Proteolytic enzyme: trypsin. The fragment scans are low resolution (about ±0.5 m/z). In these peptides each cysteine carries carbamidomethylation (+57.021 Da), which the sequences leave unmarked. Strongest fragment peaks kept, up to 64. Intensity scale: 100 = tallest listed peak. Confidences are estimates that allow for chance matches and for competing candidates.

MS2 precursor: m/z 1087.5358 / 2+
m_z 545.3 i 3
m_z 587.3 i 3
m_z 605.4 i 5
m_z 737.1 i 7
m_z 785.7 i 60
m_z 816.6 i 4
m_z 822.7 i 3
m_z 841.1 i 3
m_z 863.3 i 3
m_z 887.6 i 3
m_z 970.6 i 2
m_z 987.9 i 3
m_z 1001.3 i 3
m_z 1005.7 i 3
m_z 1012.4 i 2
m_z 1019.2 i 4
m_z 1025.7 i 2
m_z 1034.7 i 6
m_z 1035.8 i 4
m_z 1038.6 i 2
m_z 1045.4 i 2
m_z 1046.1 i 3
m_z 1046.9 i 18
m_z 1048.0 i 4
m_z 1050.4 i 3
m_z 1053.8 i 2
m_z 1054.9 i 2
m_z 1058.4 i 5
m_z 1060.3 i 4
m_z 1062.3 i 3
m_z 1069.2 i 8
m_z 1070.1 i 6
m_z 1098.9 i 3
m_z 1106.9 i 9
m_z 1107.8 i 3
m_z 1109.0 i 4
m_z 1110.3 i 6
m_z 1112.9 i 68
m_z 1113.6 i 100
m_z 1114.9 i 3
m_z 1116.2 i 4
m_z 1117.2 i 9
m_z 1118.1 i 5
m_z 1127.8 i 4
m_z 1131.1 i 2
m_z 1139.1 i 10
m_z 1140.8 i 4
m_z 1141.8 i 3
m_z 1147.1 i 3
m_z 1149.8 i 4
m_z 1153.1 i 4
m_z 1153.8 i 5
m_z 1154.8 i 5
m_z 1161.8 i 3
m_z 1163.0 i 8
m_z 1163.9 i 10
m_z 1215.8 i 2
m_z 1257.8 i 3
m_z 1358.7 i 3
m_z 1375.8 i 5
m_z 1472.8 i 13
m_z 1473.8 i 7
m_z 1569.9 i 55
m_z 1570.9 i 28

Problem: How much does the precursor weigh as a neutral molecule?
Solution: From (m/z − 1.00728) × 2 we get 2173.057 Da.

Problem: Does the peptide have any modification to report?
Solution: No, none.

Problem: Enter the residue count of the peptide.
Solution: A total of 19 residues.

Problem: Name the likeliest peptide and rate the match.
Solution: LSFEQPPPEDFASALEQLR 99%

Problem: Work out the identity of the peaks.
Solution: {"y4": 545.3, "y7": 816.6, "y8": 887.6, "y9": 1034.7, "y10": 1149.8, "y12": 1375.8, "y13": 1472.8, "y14": 1569.9, "y14++": 785.7, "b5": 605.4, "b9": 1025.7, "b12": 1358.7, "b5-H2O": 587.3, "y9 13C": 1035.8, "y13 13C": 1473.8, "y14 13C": 1570.9}